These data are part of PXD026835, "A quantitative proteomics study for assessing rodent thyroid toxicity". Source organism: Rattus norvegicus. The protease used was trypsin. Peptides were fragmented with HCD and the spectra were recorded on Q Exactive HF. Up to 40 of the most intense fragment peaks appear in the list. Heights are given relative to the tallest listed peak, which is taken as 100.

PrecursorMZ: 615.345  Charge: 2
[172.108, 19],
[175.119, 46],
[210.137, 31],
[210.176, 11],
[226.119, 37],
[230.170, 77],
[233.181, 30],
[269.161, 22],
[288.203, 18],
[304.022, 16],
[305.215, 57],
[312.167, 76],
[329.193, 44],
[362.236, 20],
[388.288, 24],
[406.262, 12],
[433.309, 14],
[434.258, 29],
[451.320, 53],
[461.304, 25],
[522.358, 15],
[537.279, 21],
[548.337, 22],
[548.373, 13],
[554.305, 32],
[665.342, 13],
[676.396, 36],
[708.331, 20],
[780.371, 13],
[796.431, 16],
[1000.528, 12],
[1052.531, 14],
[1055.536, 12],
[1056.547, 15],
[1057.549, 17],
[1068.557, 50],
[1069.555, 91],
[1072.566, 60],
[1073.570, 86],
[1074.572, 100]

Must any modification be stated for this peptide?
Yes (a TMTpro tag on the N-terminus).

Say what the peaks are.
{"175.119": "y_1", "305.215": "whole tag", "312.167": "y_3-NH3", "329.193": "y_3", "362.236": "b_1", "433.309": "a_2", "461.304": "b_2", "537.279": "y_5-NH3", "548.337": "b_3", "554.305": "y_5", "665.342": "y_6-NH3", "676.396": "b_4"}

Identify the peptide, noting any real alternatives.
[TMTpro]-GVSQPQPGR, highly likely

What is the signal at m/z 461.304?
The signal at m/z 461.304 corresponds to b_2, namely the first 2 residues (GV), charge 1+.